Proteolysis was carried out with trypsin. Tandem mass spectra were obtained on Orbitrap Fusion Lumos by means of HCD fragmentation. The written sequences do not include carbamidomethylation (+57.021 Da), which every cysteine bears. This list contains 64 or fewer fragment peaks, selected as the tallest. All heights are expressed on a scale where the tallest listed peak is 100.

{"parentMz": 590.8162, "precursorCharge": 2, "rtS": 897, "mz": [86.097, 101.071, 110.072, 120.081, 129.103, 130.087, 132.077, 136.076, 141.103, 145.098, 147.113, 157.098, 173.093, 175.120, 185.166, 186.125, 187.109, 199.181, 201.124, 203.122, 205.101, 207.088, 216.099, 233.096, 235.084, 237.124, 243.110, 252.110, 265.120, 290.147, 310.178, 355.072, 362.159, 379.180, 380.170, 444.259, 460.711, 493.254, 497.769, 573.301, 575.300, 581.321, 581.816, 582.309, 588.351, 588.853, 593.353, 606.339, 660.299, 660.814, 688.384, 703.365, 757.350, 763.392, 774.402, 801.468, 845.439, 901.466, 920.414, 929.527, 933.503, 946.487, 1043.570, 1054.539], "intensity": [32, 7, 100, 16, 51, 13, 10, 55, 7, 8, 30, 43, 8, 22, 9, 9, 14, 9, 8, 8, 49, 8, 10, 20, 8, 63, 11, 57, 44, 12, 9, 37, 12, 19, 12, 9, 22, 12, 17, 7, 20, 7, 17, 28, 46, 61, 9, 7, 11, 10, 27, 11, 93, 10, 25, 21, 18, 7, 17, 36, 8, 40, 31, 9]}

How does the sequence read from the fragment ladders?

Precursor record: m/z 590.8162 | charge 2+ | neutral mass 1179.618 Da.

y series, read from the C-terminus, starting from water plus a proton (19.018):
y2 187.109: +168.091 = a gap, perhaps A + P
y4 444.259: +257.150 = a gap, perhaps E + K, or R + T
y5 575.300: +131.041 = M
y6 688.384: +113.084 = L/I
y7 801.468: +113.084 = L/I
y8 929.527: +128.059 = Q
y9 1043.570: +114.043 = N
MH+ exceeds the last y ion by 137.06, corresponding to H

b ions, from the N-terminus, starting at a proton (1.007):
b2 252.110: +251.103 = a gap, perhaps H + N
b3 380.170: +128.060 = Q
b4 493.254: +113.084 = L/I
b5 606.339: +113.085 = L/I

The steps fix HNQLLM<gap 257.150><gap 168.091>, where a mass stands for residues that they leave open. L is written for L/I.

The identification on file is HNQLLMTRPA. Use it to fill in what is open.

TR accounts for the 257.150 gap (calc. 257.149).
PA accounts for the 168.091 gap (calc. 168.090).
Peptide mass: 1179.618 Da (calculated).

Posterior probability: 99%
Identified fragments:
86.097: imm L/I
101.071: imm Q
110.072: imm H
187.109: y2
235.084: b2-17
252.110: b2
362.159: b3-18
380.170: b3
444.259: y4
493.254: b4
497.769: b8^2
575.300: y5
581.816: precursor-18^2
582.309: precursor-17^2
606.339: b5
688.384: y6
801.468: y7
929.527: y8
1043.570: y9